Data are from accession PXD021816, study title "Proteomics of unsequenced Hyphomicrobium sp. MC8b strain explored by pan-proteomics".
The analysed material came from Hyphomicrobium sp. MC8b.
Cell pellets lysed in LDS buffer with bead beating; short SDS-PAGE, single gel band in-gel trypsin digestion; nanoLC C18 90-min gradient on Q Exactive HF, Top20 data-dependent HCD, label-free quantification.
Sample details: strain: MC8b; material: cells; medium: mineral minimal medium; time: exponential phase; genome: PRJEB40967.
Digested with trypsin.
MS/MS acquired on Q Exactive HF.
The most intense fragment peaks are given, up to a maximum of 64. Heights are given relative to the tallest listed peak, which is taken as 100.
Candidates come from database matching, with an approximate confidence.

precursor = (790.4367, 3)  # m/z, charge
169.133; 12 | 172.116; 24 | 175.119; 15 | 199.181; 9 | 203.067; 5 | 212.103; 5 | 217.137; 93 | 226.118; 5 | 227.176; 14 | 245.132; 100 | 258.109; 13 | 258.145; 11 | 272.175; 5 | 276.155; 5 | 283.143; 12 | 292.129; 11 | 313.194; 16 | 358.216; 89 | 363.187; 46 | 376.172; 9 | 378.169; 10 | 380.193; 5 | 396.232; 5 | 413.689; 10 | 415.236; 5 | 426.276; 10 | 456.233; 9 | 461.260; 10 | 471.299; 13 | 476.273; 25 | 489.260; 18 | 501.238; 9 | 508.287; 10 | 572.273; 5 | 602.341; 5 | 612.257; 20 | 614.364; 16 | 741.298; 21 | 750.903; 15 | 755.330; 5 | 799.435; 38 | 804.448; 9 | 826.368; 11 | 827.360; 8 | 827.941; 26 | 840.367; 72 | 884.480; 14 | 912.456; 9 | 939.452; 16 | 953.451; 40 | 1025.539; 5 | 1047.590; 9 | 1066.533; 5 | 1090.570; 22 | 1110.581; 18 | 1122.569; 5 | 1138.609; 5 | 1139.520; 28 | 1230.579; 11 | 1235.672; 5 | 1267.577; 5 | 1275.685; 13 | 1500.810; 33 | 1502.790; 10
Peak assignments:
y2 +EK	276.16
y3 +S	363.19
y4 +I	476.27
y7 +SQL	804.45
y10 +GTQ	1090.57
y12 +GK	1275.69
y15 +PGA	1500.81
y15^2+	750.90
y16^2+ +P	799.44
y17^2+ +G	827.94
y18^2+ +L	884.48
b2 +MI	245.13
b3 +L	358.22
b4 +M	489.26
b5 +L	602.34
b21^2+	1047.59
y2-H2O	258.15
a2	217.14
a4	461.26
internal IL-CO	199.18
internal PGA	226.12
internal IL	227.18
internal PPGAG	380.19
internal MLLG	415.24
internal ILML	471.30
internal PPGAGK	508.29
Suggested sequence: MILMLLGPPGAGKGTQSQLISEK [99%]
Modifications: none
Calculated monoisotopic mass: 2368.2858 Da
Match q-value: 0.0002
From protein: Adenylate kinase (adk, N0B5A1)
Protein positions: 1-23
Precursor neutral mass: 2368.288 Da
Residues whose order the peaks leave open: M1-I2, P9-A11, G12-K13, G14-Q16, S17-L19, E22-K23